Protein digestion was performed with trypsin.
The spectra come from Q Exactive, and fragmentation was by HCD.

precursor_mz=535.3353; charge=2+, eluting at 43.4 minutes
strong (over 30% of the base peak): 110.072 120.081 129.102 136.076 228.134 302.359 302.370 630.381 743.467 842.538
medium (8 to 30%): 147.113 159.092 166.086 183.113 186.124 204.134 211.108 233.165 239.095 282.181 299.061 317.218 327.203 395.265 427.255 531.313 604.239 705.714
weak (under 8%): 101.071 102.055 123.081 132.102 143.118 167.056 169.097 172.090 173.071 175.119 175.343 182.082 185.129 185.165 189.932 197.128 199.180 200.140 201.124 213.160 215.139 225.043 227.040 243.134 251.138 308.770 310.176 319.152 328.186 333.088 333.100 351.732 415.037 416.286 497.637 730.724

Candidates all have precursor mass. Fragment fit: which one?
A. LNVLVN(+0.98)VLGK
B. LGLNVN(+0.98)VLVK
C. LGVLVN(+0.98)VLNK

A, peptide LNVLVN(+0.98)VLGK. Matched b and y fragment ions: 10 for A, 1 for B and 1 for C.

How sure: 99%
Identified fragments: 228.134 b2, 743.467 y7, 630.381 y6, 129.102 y1-H2O, 842.538 y8, 204.134 y2, 327.203 b3, 211.108 b2-NH3, 317.218 y3, 427.255 int. VLVN(+0.98), 531.313 y5, 147.113 y1, 186.124 y2-H2O, 416.286 y4, 328.186 int. LVN(+0.98), 310.176 b3-NH3, 200.140 a2